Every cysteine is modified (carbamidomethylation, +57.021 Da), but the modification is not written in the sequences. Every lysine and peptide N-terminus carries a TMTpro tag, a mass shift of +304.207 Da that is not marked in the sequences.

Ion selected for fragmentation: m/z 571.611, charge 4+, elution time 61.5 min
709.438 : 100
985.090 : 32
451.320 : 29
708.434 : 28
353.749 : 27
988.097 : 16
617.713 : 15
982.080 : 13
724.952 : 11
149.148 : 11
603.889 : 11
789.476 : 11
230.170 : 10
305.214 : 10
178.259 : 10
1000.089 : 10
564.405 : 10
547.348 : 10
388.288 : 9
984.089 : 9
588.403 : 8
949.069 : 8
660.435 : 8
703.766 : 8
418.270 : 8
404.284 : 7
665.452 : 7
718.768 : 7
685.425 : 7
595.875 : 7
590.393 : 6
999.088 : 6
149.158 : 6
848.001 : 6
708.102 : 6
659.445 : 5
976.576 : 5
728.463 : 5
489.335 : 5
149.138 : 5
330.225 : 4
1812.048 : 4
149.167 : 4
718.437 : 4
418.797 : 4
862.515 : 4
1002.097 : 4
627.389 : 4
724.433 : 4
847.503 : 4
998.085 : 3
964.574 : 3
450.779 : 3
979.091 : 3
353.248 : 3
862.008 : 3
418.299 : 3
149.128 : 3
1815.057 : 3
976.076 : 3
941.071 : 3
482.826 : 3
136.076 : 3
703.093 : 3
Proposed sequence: VKQELLEEVRK
Match probability: 0.99
PTMs: only the fixed ones | Chemical formula: C84[13C]21H182N20[15N]6O28 | Theoretical neutral mass: 2282.4144 Da | Share of listed intensity explained: 27%
Assigned peaks:
451.320	y1+
353.749	y3++
418.270	y4++
964.574	y5+
595.875	y7++
724.433	y9++
627.389	y10+++
404.284	b1+
418.797	b2++
482.826	b3++
547.348	b4++
603.889	b5++
660.435	b6++
724.952	b7++
789.476	b8++
590.393	y2-NH3+
305.214	whole tag

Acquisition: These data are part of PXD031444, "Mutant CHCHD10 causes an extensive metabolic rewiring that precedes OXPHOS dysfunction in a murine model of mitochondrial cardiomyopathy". Species of origin: Mus musculus. The proteins had been digested by trypsin. For these measurements the instrument was Orbitrap Fusion Lumos and fragmentation was done by HCD.